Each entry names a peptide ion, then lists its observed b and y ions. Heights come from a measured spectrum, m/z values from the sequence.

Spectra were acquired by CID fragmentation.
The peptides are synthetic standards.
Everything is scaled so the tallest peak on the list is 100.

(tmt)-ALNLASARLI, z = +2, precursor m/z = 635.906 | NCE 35
mz 245.186 intens 2 (y2)
mz 301.207 intens 16 (b1)
mz 401.287 intens 4 (y3)
mz 414.291 intens 12 (b2)
mz 472.324 intens 4 (y4)
mz 513.817 intens 100 (b8(2+))
mz 528.334 intens 27 (b3)
mz 559.356 intens 11 (y5)
mz 570.359 intens 26 (b9(2+))
mz 630.393 intens 6 (y6)
mz 641.418 intens 13 (b4)
mz 712.456 intens 26 (b5)
mz 743.477 intens 10 (y7)
mz 799.488 intens 16 (b6)
mz 857.520 intens 21 (y8)
mz 870.525 intens 11 (b7)
mz 970.604 intens 23 (y9)

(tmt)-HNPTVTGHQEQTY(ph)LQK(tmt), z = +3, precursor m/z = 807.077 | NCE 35
mz 340.190 intens 1 (b4(2+))
mz 367.229 intens 4 (b1)
mz 376.276 intens 26 (y1)
mz 389.724 intens 1 (b5(2+))
mz 481.272 intens 11 (b2)
mz 504.334 intens 13 (y2)
mz 537.288 intens 14 (b8(2+))
mz 545.281 intens 12 (y6(2+))
mz 578.325 intens 5 (b3)
mz 601.317 intens 31 (b9(2+))
mz 609.802 intens 56 (y7(2+))
mz 617.418 intens 20 (y3)
mz 665.839 intens 39 (b10(2+))
mz 673.831 intens 7 (y8(2+))
mz 679.372 intens 9 (b4)
mz 729.868 intens 30 (b11(2+))
mz 742.361 intens 31 (y9(2+))
mz 770.872 intens 52 (y10(2+))
mz 778.441 intens 28 (b5)
mz 780.392 intens 100 (b12(2+))
mz 821.395 intens 10 (y11(2+))
mz 860.448 intens 14 (y4)
mz 870.930 intens 7 (y12(2+))
mz 879.489 intens 9 (b6)
mz 901.907 intens 14 (b13(2+))
mz 921.453 intens 5 (y13(2+))
mz 936.510 intens 13 (b7)
mz 958.449 intens 13 (b14(2+))
mz 961.496 intens 22 (y5)
mz 969.980 intens 15 (y14(2+))
mz 1022.478 intens 5 (b15(2+))
mz 1027.001 intens 13 (y15(2+))
mz 1073.569 intens 26 (b8)
mz 1089.554 intens 2 (y6)
mz 1201.628 intens 15 (b9)
mz 1218.597 intens 4 (y7)
mz 1330.670 intens 7 (b10)
mz 1346.656 intens 1 (y8)
mz 1458.729 intens 4 (b11)

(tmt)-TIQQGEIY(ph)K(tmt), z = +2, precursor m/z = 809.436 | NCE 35
mz 331.218 intens 28 (b1)
mz 376.276 intens 21 (y1)
mz 444.302 intens 48 (b2)
mz 572.361 intens 63 (b3)
mz 587.789 intens 3 (y7(2+))
mz 619.305 intens 44 (y2)
mz 700.419 intens 63 (b4)
mz 732.389 intens 86 (y3)
mz 757.441 intens 18 (b5)
mz 861.432 intens 1 (y4)
mz 886.483 intens 59 (b6)
mz 918.453 intens 100 (y5)
mz 999.567 intens 43 (b7)
mz 1046.512 intens 1 (y6)
mz 1174.571 intens 1 (y7)
mz 1242.597 intens 20 (b8)
mz 1287.655 intens 25 (y8)

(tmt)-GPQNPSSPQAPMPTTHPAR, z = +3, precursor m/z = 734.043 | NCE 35
mz 287.192 intens 1 (b1)
mz 341.685 intens 2 (y6(2+))
mz 343.209 intens 12 (y3)
mz 384.244 intens 3 (b2)
mz 390.212 intens 18 (y7(2+))
mz 455.732 intens 1 (y8(2+))
mz 480.268 intens 6 (y4)
mz 504.258 intens 26 (y9(2+))
mz 512.303 intens 8 (b3)
mz 539.777 intens 18 (y10(2+))
mz 581.315 intens 5 (y5)
mz 603.806 intens 2 (y11(2+))
mz 626.346 intens 38 (b4)
mz 652.332 intens 87 (y12(2+))
mz 682.363 intens 6 (y6)
mz 695.848 intens 18 (y13(2+))
mz 723.399 intens 4 (b5)
mz 779.416 intens 48 (y7)
mz 787.891 intens 7 (y15(2+))
mz 810.431 intens 18 (b6)
mz 844.912 intens 3 (y16(2+))
mz 897.463 intens 97 (b7)
mz 910.456 intens 6 (y8)
mz 929.459 intens 16 (b16(2+))
mz 977.986 intens 2 (b17(2+))
mz 1007.509 intens 100 (y9)
mz 1013.504 intens 8 (b18(2+))
mz 1078.546 intens 14 (y10)
mz 1122.574 intens 9 (b9)
mz 1193.611 intens 25 (b10)
mz 1206.605 intens 3 (y11)
mz 1303.658 intens 10 (y12)
mz 1390.690 intens 2 (y13)
mz 1421.704 intens 4 (b12)

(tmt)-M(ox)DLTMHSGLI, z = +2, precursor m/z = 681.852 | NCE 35
mz 487.735 intens 22 (b6(2+))
mz 492.233 intens 7 (b2)
mz 526.298 intens 9 (y5)
mz 531.252 intens 28 (b7(2+))
mz 559.762 intens 62 (b8(2+))
mz 605.317 intens 3 (b3)
mz 616.304 intens 100 (b9(2+))
mz 657.339 intens 4 (y6)
mz 706.364 intens 6 (b4)
mz 837.405 intens 22 (b5)
mz 871.471 intens 6 (y8)
mz 974.464 intens 12 (b6)

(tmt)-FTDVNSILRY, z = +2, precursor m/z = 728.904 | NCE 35
mz 338.182 intens 2 (y2)
mz 377.239 intens 9 (b1)
mz 451.266 intens 3 (y3)
mz 478.286 intens 6 (b2)
mz 564.350 intens 3 (y4)
mz 593.313 intens 100 (b3)
mz 638.367 intens 22 (b9(2+))
mz 651.382 intens 5 (y5)
mz 692.382 intens 9 (b4)
mz 765.425 intens 7 (y6)
mz 806.425 intens 10 (b5)
mz 864.494 intens 99 (y7)
mz 893.457 intens 19 (b6)
mz 979.521 intens 10 (y8)
mz 1006.541 intens 14 (b7)
mz 1080.568 intens 19 (y9)
mz 1119.625 intens 11 (b8)

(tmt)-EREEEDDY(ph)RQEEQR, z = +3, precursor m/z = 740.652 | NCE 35
mz 281.135 intens 16 (y4(2+))
mz 303.178 intens 62 (y2)
mz 322.682 intens 8 (b3(2+))
mz 345.164 intens 4 (y5(2+))
mz 359.213 intens 11 (b1)
mz 387.203 intens 20 (b4(2+))
mz 423.215 intens 3 (y6(2+))
mz 432.220 intens 23 (y3)
mz 451.724 intens 19 (b5(2+))
mz 509.238 intens 92 (b6(2+))
mz 515.314 intens 16 (b2)
mz 544.730 intens 87 (y7(2+))
mz 561.263 intens 17 (y4)
mz 566.751 intens 73 (b7(2+))
mz 602.243 intens 60 (y8(2+))
mz 644.357 intens 58 (b3)
mz 659.757 intens 62 (y9(2+))
mz 688.266 intens 88 (b8(2+))
mz 689.321 intens 32 (y5)
mz 724.278 intens 100 (y10(2+))
mz 766.317 intens 4 (b9(2+))
mz 773.399 intens 15 (b4)
mz 830.346 intens 4 (b10(2+))
mz 845.422 intens 6 (y6)
mz 894.867 intens 15 (b11(2+))
mz 902.442 intens 34 (b5)
mz 931.371 intens 11 (y13(2+))
mz 959.389 intens 86 (b12(2+))
mz 1017.469 intens 60 (b6)
mz 1023.418 intens 21 (b13(2+))
mz 1088.452 intens 31 (y7)
mz 1132.496 intens 45 (b7)
mz 1203.479 intens 20 (y8)
mz 1659.685 intens 1 (b10)

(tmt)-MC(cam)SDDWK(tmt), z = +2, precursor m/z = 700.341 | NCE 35
mz 361.211 intens 7 (b1)
mz 376.276 intens 9 (y1)
mz 521.241 intens 5 (b2)
mz 562.355 intens 98 (y2)
mz 608.273 intens 2 (b3)
mz 677.382 intens 31 (y3)
mz 723.300 intens 32 (b4)
mz 792.409 intens 3 (y4)
mz 838.327 intens 100 (b5)
mz 879.441 intens 6 (y5)
mz 1024.407 intens 5 (b6)
mz 1039.472 intens 11 (y6)

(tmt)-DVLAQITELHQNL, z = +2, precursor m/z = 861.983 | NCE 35
mz 345.197 intens 9 (b1)
mz 374.203 intens 2 (y3)
mz 444.266 intens 5 (b2)
mz 511.262 intens 16 (y4)
mz 557.350 intens 11 (b3)
mz 624.346 intens 12 (y5)
mz 628.387 intens 13 (b4)
mz 675.385 intens 29 (b10(2+))
mz 689.888 intens 1 (y12(2+))
mz 739.414 intens 100 (b11(2+))
mz 753.389 intens 6 (y6)
mz 756.445 intens 22 (b5)
mz 796.436 intens 51 (b12(2+))
mz 854.437 intens 2 (y7)
mz 869.529 intens 12 (b6)
mz 967.521 intens 4 (y8)
mz 970.577 intens 10 (b7)
mz 1095.579 intens 2 (y9)
mz 1099.620 intens 34 (b8)
mz 1166.616 intens 5 (y10)
mz 1212.704 intens 49 (b9)
mz 1279.700 intens 3 (y11)
mz 1349.763 intens 11 (b10)
mz 1378.769 intens 3 (y12)